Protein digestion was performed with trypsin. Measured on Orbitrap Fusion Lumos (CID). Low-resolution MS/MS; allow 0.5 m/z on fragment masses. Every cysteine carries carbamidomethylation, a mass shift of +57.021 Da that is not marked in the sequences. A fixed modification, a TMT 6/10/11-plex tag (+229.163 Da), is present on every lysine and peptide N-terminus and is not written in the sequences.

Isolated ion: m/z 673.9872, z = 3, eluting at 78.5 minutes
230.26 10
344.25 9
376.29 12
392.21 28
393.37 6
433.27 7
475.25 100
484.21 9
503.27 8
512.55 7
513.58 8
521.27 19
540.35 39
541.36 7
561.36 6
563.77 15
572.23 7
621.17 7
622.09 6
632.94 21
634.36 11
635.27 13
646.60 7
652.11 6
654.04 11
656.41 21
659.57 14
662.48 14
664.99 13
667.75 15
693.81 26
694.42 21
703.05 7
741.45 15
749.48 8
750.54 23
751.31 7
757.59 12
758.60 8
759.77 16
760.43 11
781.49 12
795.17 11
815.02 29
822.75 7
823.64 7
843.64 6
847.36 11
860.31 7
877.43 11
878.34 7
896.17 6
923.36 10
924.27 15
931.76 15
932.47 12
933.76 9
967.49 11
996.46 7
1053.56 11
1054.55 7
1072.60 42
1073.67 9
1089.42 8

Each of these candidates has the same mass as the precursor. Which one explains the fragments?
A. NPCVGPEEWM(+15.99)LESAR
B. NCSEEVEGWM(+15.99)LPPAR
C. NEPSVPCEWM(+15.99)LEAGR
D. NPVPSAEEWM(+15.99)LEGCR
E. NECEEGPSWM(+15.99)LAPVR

(D)
Matches among the b and y ions: 2 for A, 3 for B, 3 for C, 11 for D and 4 for E.

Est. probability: 99%
What each peak is: y3 at 392.21, y4 at 521.27, y5 at 634.36, y7 at 967.49, y7^2+ at 484.21, b1 at 344.25, b3 at 540.35, b8 at 1053.56, b10^2+ at 693.81, b11^2+ at 750.54, b12^2+ at 815.02, b13^2+ at 843.64, b14^2+ at 923.36, y4-18 at 503.27, y7-18^2+ at 475.25, y6 or y13-18^2+ at 781.49, y3 isotope at 393.37, b3 isotope at 541.36, b8 isotope at 1054.55